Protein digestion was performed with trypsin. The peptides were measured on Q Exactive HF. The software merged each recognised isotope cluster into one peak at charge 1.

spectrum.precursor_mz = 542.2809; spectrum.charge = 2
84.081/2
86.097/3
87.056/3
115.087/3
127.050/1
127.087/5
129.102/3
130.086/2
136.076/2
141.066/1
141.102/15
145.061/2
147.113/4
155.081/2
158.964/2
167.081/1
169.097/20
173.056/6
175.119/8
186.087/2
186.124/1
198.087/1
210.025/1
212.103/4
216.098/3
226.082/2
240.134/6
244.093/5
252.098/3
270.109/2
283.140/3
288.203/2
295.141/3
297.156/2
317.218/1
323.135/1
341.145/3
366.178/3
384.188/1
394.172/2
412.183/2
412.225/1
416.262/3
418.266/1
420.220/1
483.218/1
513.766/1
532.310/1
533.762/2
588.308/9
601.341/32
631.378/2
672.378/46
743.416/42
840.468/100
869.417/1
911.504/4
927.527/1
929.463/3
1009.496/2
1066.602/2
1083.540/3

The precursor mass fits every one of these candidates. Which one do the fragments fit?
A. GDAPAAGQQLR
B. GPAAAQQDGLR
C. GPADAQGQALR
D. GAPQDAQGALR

Answer A: GDAPAAGQQLR.

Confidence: high, 99%
Peak assignments: 175.119 (y1) | 288.203 (y2) | 416.262 (y3) | 601.341 (y5) | 672.378 (y6) | 743.416 (y7) | 840.468 (y8) | 911.504 (y9) | 513.766 (y10²⁺) | 173.056 (b2) | 244.093 (b3) | 341.145 (b4) | 412.183 (b5) | 483.218 (b6) | 412.225 (y8-NH3²⁺) | 226.082 (b3-H2O) | 323.135 (b4-H2O) | 394.172 (b5-H2O) | 145.061 (a2) | 216.098 (a3) | 384.188 (a5) | 533.762 (precursor-NH3²⁺) | 141.102 (AP-CO internal) | 169.097 (AP internal) | 186.087 (GQ internal) | 240.134 (APA internal) | 297.156 (PAAG internal) | 86.097 (Imm-L/I)